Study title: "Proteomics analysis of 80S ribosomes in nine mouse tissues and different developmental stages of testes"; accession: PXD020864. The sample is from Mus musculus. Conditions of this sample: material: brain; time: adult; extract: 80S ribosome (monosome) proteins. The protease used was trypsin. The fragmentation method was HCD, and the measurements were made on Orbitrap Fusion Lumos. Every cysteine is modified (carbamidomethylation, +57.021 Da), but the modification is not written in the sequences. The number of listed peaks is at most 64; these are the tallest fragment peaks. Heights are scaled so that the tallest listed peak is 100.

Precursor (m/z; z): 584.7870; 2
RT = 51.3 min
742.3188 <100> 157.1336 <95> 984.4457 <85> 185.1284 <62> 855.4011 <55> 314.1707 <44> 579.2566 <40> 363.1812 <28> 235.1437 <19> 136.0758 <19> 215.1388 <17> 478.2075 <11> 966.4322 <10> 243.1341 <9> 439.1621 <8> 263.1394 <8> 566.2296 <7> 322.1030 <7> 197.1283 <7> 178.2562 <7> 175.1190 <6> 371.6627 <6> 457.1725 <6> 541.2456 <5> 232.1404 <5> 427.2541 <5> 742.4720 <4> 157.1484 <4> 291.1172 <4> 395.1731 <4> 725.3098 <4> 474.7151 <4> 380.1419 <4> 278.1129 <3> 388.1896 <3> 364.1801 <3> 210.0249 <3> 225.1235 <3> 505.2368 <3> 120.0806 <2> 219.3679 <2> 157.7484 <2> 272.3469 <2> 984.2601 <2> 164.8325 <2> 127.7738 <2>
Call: AIEIYTDMGR [99%]
Formula: C50H81N13O17S
Mass error: +0.0 ppm
Intensity explained: 82%
Bonds covered: 8 of 9
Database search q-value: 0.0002
Source protein: Alpha-soluble NSF attachment protein (Napa, Q9DB05)
Location: 107-116
Species: Mus musculus
Peak identities: [(175.1190, "y1"), (232.1404, "y2"), (363.1812, "y3"), (478.2075, "y4"), (579.2566, "y5"), (742.3188, "y6"), (371.6627, "y6++"), (855.4011, "y7"), (984.4457, "y8"), (185.1284, "b2"), (314.1707, "b3"), (427.2541, "b4"), (966.4322, "y8-H2O"), (157.1336, "a2"), (215.1388, "int. IE-CO"), (225.1235, "int. IE-H2O"), (243.1341, "int. IE"), (380.1419, "int. YTD"), (136.0758, "imm. Y")]